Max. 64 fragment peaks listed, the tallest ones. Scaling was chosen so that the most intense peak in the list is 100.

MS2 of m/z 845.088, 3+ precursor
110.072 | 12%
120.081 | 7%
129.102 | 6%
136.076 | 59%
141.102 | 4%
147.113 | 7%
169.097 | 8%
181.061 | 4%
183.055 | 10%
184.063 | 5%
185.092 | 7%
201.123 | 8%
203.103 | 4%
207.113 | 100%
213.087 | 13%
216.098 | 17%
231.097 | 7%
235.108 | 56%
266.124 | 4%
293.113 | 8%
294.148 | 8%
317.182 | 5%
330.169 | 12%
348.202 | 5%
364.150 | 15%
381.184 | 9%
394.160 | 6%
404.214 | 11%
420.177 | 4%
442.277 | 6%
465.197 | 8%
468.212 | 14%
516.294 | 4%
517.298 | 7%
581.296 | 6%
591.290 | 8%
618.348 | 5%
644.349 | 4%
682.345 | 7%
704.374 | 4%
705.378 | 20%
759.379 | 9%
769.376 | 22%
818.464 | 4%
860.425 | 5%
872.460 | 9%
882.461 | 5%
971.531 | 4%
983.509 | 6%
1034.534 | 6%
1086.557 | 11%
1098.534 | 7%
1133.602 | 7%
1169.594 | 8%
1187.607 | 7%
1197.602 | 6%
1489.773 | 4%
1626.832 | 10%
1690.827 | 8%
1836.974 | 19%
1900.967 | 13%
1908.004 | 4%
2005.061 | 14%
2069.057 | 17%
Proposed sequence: AYETPAPLHQDIVDTISTLSSM[Oxidation]K, 0.99
Elemental formula: C110H177N27O39S; Calculated mass: 2532.2418 Da; Cleavages seen: 16 of 22; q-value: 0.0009; Precursor neutral mass: 2532.242 Da; Order not shown by the fragments: A1-Y2, P5-A6, P7-L8, H9-I12
Matched peaks: y1 +K 147.113; y2 +M[Oxidation] 294.148; y3 +S 381.184; y4 +S 468.212; y5 +L 581.296; y6 +T 682.345; y7 +S 769.376; y8 +I 882.461; y9 +T 983.509; y10 +D 1098.534; y11 +V 1197.602; y15 1690.827; y17 +PL 1900.967; y19 +PA 2069.057; b2 +AY 235.108; b3 +E 364.150; b4 +T 465.197; y1-H2O 129.102; y3-CH4SO 317.182; y4-CH4SO 404.214; y5-CH4SO 517.298; y6-CH4SO 618.348; y7-CH4SO 705.378; y8-CH4SO 818.464; y10-CH4SO 1034.534; y11-CH4SO 1133.602; y14-CH4SO 1489.773; y15-CH4SO 1626.832; y17-CH4SO 1836.974; y18-CH4SO 1908.004; y19-CH4SO 2005.061; a2 207.113; internal PA-CO 141.102; internal PA 169.097; internal IS 201.123; internal ET-CO 203.103; internal ET-H2O 213.087; internal ET 231.097; internal HQ 266.124; internal YE 293.113; internal DTI 330.169; internal PLH 348.202; internal YET 394.160; internal PAPLH 516.294; internal PLHQD 591.290; internal PAPLHQ 644.349; internal PLHQDI 704.374; H immonium 110.072; Y immonium 136.076

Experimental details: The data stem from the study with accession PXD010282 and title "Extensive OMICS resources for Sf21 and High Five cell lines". Species in the dataset: Spodoptera frugiperda and Trichoplusia ni. The sample: strain: Sf21; material: cells; extract: tryptic peptides, high pH reversed-phase prefractionated; method: MaxQuant Andromeda peak list, HCD FTMS. The digestion used trypsin. Fragment m/z values are singly charged equivalents where a charge could be assigned, and as recorded otherwise.